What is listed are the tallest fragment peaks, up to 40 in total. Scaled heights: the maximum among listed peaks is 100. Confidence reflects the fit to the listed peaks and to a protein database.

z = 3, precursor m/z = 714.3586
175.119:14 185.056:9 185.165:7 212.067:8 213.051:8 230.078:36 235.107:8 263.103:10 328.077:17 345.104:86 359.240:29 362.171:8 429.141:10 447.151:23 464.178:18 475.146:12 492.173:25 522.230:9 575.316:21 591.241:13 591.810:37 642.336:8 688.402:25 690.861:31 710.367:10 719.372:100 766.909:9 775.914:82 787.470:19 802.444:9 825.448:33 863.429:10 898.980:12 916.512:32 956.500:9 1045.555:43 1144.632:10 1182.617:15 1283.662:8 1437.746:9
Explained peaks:
175.12,y1
359.24,y3
575.32,y5
688.40,y6
787.47,y7
916.51,y8
1045.56,y9
1182.62,y10
591.81,y10++
1283.66,y11
642.34,y11++
690.86,y12++
1437.75,y13
719.37,y13++
775.91,y14++
825.45,y15++
898.98,y16++
956.50,y17++
230.08,b2
345.10,b3
492.17,b4
591.24,b5
710.37,y13-H2O++
766.91,y14-H2O++
212.07,b2-H2O
213.05,b2-NH3
328.08,b3-NH3
475.15,b4-NH3
464.18,a4
235.11,int. DF-CO
263.10,int. DF
362.17,int. DFV
Peptide: DNDFVIGPTHEEVITDIAR (confidence 0.99)
Molecular formula: C93H145N25O33
Precursor mass error: +4.8 ppm
Neutral mass: 2140.054 Da
Order not shown by the fragments: D1-N2, T15-D16, I17-A18

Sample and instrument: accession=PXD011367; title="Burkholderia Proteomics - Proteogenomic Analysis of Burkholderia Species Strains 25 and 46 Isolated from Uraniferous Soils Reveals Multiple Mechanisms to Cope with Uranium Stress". Organism of origin: Burkholderia sp. H5.7(2011). Sample conditions: strain: SRS-46; genome: SAMN08567954; material: cells; treatment: untreated (no uranium); dose: 0 µM uranium; time: 1 day; medium: 4 M medium with 0.04% yeast extract. Digestion: trypsin. Data were collected on Q Exactive.